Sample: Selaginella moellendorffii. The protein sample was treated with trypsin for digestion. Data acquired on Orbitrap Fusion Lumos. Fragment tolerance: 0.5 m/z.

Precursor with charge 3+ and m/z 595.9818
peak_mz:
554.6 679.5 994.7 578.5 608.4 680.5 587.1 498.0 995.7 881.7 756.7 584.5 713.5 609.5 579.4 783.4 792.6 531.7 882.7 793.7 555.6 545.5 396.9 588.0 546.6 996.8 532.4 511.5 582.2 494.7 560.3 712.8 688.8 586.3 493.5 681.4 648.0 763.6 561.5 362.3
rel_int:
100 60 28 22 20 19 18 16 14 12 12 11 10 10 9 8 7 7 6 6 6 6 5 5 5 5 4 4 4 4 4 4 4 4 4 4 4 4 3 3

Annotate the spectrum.
362.3 y4, 396.9 y8++, 493.5 y5, 498.0 b9++, 545.5 b10-H2O++, 554.6 b10++, 608.4 y6, 609.5 y6 13C, 679.5 y7, 680.5 y7 13C, 756.7 b14++, 792.6 y8, 881.7 b8, 882.7 b8 13C, 994.7 b9, 995.7 b9 13C

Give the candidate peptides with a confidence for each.
* VPLEEVVDLIADMSAGK - secure

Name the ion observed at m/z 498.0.
The peak at m/z 498.0 comes from b9++, that is, the first 9 residues (VPLEEVVDL), charge 2+.

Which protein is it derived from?
glycine--tRNA ligase (SELMODRAFT_230438, D8R0P1), residues 564 to 580; number of other genes with the same peptide: 1.